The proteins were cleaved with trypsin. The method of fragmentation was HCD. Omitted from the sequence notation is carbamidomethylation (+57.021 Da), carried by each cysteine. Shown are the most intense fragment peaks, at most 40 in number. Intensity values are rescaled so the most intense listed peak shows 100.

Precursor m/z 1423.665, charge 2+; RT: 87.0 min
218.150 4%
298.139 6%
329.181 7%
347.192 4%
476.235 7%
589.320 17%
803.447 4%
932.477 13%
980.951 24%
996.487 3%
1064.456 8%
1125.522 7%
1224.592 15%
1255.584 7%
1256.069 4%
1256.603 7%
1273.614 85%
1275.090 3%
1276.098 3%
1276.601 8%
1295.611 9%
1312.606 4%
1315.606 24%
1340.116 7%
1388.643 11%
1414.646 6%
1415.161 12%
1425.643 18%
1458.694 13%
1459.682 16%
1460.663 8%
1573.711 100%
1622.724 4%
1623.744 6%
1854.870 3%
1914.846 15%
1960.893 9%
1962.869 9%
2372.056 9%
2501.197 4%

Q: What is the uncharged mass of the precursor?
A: Mass (neutral) 2845.315 Da, computed as (m/z − 1.00728) × 2.

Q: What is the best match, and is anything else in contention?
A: APEAAAAEREEVAYDPEDETILEEAK
Estimated probability: 99%

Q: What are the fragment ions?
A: y2 218.15; b3 298.14; y3-H2O 329.18; y3 347.19; y4 476.24; y5 589.32; y7 803.45; y8 932.48; b10 996.49; b20-NH3++ 1064.46; b11 1125.52; b12 1224.59; y11-H2O 1255.58; y11-NH3 1256.60; y11 1273.61; y23++ 1275.09; b13 1295.61; y12 1388.64; prec-H2O++ 1414.65; prec-NH3++ 1415.16; b14 1458.69; b15 1573.71; y14 1622.72; b18 1914.85; y17-NH3 1962.87

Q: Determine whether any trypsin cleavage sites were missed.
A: It contains 1, located after R9.

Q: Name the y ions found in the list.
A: y2, y3, y4, y5, y7, y8, y11, y12, y14 and y23.